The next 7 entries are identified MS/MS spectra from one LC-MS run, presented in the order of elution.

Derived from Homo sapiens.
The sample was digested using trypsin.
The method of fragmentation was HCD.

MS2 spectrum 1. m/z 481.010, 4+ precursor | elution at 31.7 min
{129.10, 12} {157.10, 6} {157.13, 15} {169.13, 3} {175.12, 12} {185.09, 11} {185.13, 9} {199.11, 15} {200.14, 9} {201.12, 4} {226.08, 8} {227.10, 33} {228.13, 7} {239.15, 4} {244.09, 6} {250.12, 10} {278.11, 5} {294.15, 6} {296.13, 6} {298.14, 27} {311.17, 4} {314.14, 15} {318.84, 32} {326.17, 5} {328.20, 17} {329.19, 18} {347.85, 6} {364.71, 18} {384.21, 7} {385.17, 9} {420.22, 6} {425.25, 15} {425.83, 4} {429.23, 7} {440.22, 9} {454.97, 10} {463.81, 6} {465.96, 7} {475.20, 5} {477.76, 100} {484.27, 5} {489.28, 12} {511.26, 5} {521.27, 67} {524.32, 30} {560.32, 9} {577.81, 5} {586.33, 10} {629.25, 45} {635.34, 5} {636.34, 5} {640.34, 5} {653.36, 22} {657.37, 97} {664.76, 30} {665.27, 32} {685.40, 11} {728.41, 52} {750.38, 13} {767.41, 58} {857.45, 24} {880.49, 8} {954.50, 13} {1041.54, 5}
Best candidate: KQAPVENISPEAPAGKER
Confidence: 99%
Alternative assignments: none found
Order not shown by the fragments: K1-A3, G15-E17
Annotated peaks:
y9^2	477.76
y6	657.37
y10^2	521.27
b7	767.41
y7	728.41
int(PE)	227.10
y9^3	318.84
b5	524.32
int(PEA)	298.14
y8	857.45
b6	653.36
y6^2	329.19
y7^2	364.71
b3	328.20
int(PE-CO)	199.11
b4	425.25
int(SPE)	314.14
y9	954.50
b7-NH3	750.38
y1	175.12
y4	489.28
int(SP)	185.09
int(SPEA)	385.17
int(PVEN)	440.22
y5	560.32
int(NI-CO)	200.14
int(EN-H2O)	226.08
b8	880.49
int(NI)	228.13
b7^2	384.21
y8^2	429.23
int(SPE-H2O)	296.13
int(SP-CO)	157.10
int(EN)	244.09
y8-H2O^2	420.22
y10^3	347.85
int(PVE)	326.17
b6-NH3	636.34
y6-NH3	640.34
b9^2	484.27
y11^2	577.81
y10	1041.54
b2-H2O	239.15
b3-NH3	311.17
int(IS)	201.12

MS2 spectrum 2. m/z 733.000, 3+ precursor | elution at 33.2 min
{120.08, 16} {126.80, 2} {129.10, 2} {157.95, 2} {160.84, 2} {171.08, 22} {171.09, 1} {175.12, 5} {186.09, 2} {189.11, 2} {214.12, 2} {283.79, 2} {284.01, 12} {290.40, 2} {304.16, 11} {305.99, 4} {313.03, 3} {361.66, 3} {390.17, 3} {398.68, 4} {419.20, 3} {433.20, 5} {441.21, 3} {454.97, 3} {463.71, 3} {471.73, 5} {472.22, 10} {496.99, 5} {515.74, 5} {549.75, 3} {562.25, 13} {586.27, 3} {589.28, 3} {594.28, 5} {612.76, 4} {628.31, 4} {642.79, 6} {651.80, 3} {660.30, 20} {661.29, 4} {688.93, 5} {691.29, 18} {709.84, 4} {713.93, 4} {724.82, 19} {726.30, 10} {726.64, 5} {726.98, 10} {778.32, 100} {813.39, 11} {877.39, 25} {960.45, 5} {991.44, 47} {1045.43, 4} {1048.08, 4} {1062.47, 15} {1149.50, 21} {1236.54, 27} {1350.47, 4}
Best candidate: (ac)-EKNTNQGFSSANVSEEEER
Confidence: 85%
Alternative assignments: none found
Order not shown by the fragments: E1-F8
Annotated peaks:
y6	778.32
y8	991.44
y11	1236.54
y7	877.39
y10	1149.50
y5	691.29
immonium F	120.08
y9	1062.47
y4	562.25
y2	304.16
b8-H2O^2	472.22
y3	433.20
b9-H2O^2	515.74
y1	175.12
b7-H2O^2	398.68
y9-NH3	1045.43
int(NV)	214.12
int(QG)	186.09

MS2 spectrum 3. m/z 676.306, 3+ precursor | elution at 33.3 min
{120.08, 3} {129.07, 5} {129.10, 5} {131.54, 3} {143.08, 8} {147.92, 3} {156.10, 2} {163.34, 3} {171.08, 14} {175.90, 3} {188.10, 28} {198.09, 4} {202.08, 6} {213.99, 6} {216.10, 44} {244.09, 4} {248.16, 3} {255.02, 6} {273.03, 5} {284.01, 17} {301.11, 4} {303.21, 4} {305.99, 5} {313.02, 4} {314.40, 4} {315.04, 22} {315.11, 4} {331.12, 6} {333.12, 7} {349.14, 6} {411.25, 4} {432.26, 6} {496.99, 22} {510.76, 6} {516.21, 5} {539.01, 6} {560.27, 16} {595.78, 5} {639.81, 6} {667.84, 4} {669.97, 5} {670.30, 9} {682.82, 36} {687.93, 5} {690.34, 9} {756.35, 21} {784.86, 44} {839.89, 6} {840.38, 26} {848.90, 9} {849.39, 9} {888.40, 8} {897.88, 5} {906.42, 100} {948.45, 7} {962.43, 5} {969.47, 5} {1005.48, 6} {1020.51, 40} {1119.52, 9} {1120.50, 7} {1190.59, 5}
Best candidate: NTN(deam)QGFSSANVSEEEERK
Confidence: 85%
Alternative assignments: NTNQ(deam)GFSSANVSEEEERK (10%)
Same sequence; the site is what is uncertain.
Order not shown by the fragments: N1-T2, S12-E13, R17-K18
Annotated peaks for the leading candidate:
y7	906.42
b2	216.10
y14^2	784.86
y12^2	682.82
a2	188.10
y15-NH3^2	840.38
y13^2	756.35
y9^2	560.27
y9	1119.52
p-H2O^3	670.30
y15^2	848.90
y5	690.34
y7-H2O	888.40
y8	1005.48
b3	331.12
y3	432.26
y15-H2O^2	839.89
y16-NH3^2	897.88
y1-H2O	129.10
y10^2	595.78
b5	516.21
y2	303.21
int(N(deam)Q)	244.09
int(N(deam)QG)	301.11
b2-H2O	198.09
immonium F	120.08

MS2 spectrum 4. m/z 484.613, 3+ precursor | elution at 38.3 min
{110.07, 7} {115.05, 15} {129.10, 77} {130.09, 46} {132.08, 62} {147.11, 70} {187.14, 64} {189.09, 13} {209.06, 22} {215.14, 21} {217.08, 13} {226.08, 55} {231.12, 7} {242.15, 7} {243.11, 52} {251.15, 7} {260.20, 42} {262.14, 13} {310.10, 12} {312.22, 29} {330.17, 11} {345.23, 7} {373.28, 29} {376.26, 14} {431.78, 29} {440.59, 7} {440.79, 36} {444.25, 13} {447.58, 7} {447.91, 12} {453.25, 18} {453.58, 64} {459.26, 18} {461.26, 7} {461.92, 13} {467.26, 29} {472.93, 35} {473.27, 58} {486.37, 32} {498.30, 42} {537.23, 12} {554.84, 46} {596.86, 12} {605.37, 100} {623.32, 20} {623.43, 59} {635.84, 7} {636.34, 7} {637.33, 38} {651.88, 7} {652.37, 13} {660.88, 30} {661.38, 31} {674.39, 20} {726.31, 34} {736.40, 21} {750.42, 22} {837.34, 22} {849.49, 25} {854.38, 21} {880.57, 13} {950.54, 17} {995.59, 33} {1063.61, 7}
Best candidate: NQTLDEKHLLLK
Confidence: 99%
Alternative assignments: none found
Order not shown by the fragments: N1-Q2
Annotated peaks:
y10^2	605.37
y1-H2O	129.10
y1	147.11
y3^2	187.14
y5	623.43
b2-NH3	226.08
b2	243.11
y9^2	554.84
y1-NH3	130.09
y8^2	498.30
y2	260.20
y7^2	440.79
y8	995.59
y4	486.37
y11-NH3^2+i	661.38
y11-NH3^2	660.88
y5^2	312.22
y3	373.28
y7-H2O^2	431.78
int(TL)	215.14
y6^2	376.26
y7	880.57
int(TLD)	330.17
immonium H	110.07
int(HL)	251.15

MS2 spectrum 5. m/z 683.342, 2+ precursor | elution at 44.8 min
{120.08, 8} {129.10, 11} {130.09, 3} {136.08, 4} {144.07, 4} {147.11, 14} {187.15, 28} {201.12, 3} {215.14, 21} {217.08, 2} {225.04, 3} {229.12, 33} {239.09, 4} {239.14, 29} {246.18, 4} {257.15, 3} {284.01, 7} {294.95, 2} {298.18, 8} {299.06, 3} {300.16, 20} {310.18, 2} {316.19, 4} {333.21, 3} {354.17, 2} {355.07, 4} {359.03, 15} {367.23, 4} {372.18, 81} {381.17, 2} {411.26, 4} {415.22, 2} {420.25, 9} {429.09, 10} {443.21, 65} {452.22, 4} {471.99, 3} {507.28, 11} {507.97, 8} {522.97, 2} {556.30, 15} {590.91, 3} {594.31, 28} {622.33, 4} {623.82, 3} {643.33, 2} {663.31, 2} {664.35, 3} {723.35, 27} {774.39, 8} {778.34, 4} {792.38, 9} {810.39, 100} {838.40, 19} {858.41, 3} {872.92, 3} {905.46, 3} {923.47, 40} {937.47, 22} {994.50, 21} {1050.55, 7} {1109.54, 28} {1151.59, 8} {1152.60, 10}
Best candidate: (ac)-TLDALSESSSSVK
Confidence: 99%
Alternative assignments: none found
Order not shown by the fragments: none
Annotated peaks:
y8	810.39
b3	372.18
b4	443.21
y9	923.47
int(LD)	229.12
b2-H2O	239.14
y11	1109.54
y6	594.31
y7	723.35
y10	994.50
int(LDA)	300.16
b5	556.30
y1	147.11
y5	507.28
y1-H2O	129.10
y4	420.25
y8-H2O	792.38
y3-NH3	316.19
b1	144.07
y2	246.18
y3	333.21
b2	257.15
int(LS)	201.12
y1-NH3	130.09
y9-H2O	905.46
b3-H2O	354.17
b6	643.33
a4	415.22
int(SE)	217.08

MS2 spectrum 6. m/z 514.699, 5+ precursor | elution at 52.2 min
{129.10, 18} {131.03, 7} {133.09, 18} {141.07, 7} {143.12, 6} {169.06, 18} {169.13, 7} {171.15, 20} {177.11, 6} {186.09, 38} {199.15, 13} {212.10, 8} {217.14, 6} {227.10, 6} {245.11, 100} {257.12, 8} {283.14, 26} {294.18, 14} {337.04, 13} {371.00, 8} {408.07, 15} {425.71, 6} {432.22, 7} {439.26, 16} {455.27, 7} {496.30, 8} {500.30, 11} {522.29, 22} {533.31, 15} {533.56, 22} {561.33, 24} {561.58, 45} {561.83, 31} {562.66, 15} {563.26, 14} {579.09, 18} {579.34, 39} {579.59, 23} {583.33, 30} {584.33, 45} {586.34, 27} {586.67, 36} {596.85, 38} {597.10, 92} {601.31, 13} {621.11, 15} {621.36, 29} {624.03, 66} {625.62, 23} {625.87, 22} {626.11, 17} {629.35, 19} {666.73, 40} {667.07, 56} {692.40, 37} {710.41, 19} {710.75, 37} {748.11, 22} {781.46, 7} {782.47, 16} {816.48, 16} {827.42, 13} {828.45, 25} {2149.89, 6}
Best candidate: ANAALMKLAQLETRIMNRKLQR
Confidence: 90%
Alternative assignments: none found
Order not shown by the fragments: A1-N2, Q10-E12, T13-R22
Annotated peaks:
y15^3	624.03
y16^3+i	667.07
y16^3	666.73
b2	186.09
y17^3+i	710.75
y14^3+i	586.67
y14^3	586.34
y18^3	748.11
y17^3	710.41
b2-NH3	169.06
y10^3	439.26
y13^3	562.66
b3	257.12

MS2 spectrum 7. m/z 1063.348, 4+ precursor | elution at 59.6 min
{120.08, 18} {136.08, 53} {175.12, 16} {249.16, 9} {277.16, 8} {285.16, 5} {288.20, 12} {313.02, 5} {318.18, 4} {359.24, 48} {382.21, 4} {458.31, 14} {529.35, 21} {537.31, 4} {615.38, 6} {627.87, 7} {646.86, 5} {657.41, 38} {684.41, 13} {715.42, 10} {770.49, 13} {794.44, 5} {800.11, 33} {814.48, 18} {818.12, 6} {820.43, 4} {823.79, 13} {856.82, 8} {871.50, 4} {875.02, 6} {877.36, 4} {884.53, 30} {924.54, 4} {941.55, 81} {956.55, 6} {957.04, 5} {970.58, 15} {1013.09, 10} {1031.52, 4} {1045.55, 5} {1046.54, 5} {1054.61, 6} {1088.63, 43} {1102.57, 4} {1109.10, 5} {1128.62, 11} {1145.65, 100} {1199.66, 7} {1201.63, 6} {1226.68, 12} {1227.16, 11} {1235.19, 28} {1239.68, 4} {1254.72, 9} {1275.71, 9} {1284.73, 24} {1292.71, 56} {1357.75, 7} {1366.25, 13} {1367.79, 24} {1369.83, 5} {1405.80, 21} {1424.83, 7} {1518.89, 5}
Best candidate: PVKYNIVGVGNLIGPQVYITTNGAVYILFGFGNIQAVALR as its M+1 isotope
Confidence: 90%
Alternative assignments: none found
Order not shown by the fragments: P1-I6, G10-L12, P15-V17, T20-G23
Annotated peaks:
y11	1145.65
y9	941.55
y12	1292.71
immonium Y	136.08
y3	359.24
y10	1088.63
y6	657.41
y8	884.53
b24^2	1235.19
b25^2	1284.73
y5	529.35
y13	1405.80
b7	814.48
immonium F	120.08
y1	175.12
b9	970.58
y4	458.31
b26^2	1366.25
b13^2	684.41
y7	770.49
y2	288.20
y11-NH3	1128.62
b6	715.42
b19^2	1013.09
int(YI-CO)	249.16
b12	1254.72
b25-H2O^2	1275.71
int(YI)	277.16
b23^2	1199.66
b12^2	627.87
b14	1424.83
b18^2	956.55
b17^2	875.02
b20-H2O^2	1054.61
y12^2	646.86
int(GNL)	285.16
y14	1518.89
int(LFG)	318.18
b8	871.50
int(YILF)	537.31
int(GPQV)	382.21